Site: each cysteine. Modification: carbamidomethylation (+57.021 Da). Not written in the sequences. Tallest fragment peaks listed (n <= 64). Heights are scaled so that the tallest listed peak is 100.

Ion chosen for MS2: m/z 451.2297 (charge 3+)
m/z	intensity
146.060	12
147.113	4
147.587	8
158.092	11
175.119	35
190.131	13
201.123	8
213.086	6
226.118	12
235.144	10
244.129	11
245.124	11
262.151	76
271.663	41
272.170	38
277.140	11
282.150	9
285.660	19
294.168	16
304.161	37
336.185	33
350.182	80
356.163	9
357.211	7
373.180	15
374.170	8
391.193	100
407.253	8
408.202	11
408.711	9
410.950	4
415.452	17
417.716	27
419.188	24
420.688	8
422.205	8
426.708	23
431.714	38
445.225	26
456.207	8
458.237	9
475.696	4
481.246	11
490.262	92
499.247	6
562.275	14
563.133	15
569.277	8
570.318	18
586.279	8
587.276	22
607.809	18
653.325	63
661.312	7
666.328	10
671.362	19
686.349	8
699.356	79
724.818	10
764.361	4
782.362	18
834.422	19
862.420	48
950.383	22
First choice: HRIYEYVESR
Confidence in the match: confident, 99%
PTMs: none
Organism: Homo sapiens
Stretches of unproven order: none
Matched peaks: 147.587 b2^2, 158.092 y1-NH3, 175.119 y1, 245.124 y2-NH3, 262.151 y2, 277.140 b2-NH3, 285.660 b4^2, 294.168 b2, 350.182 b5^2, 373.180 y3-H2O, 374.170 y3-NH3, 391.193 y3, 407.253 b3, 431.714 b6^2, 445.225 precursor-H2O^3, 481.246 b7^2, 490.262 y4, 570.318 b4, 607.809 y9^2, 653.325 y5, 671.362 a5, 699.356 b5, 764.361 y6-H2O, 782.362 y6, 834.422 a6, 862.420 b6

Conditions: The sample is from Homo sapiens. Experimental condition: strain: NB4; material: cells; medium: RPMI-1640; method: label-free nanoLC-MS/MS, Q Exactive, Top10 HCD. Enzyme used for proteolysis: trypsin. Fragmentation: HCD.